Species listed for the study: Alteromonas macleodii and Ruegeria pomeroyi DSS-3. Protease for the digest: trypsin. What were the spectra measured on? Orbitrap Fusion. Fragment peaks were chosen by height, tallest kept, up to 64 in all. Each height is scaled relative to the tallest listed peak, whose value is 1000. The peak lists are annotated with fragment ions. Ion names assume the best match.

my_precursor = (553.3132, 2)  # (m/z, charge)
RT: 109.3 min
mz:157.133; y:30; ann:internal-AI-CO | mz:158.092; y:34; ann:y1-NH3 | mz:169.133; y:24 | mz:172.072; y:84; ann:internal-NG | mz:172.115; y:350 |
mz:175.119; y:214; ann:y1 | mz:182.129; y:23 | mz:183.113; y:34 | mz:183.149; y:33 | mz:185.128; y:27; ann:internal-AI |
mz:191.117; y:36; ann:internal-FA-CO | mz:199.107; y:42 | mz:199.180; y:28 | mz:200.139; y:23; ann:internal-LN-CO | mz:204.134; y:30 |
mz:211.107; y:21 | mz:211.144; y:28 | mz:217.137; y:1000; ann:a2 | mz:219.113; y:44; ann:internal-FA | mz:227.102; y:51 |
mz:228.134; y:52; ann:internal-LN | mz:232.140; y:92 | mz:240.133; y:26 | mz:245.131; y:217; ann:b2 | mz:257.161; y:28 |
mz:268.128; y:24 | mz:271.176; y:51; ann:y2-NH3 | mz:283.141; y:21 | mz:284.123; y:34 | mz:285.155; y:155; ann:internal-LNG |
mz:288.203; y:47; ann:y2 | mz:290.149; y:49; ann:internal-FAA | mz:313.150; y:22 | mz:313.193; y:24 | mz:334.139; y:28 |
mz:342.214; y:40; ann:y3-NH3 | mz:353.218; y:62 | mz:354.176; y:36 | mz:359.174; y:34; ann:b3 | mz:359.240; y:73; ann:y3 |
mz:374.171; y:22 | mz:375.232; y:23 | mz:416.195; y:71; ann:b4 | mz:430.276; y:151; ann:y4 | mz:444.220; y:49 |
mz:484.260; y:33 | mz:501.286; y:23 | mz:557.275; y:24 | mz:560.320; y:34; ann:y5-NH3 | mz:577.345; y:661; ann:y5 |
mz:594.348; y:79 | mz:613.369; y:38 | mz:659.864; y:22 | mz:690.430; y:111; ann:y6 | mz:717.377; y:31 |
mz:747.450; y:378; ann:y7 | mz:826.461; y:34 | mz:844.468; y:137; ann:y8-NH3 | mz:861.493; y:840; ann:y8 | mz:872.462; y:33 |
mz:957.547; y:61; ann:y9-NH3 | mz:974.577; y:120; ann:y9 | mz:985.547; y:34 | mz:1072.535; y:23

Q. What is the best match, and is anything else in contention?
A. MLNGIFAAIR
ID confidence: 0.99
Runners-up: none found

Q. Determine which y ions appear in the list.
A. y1, y2, y3, y4, y5, y6, y7, y8 and y9.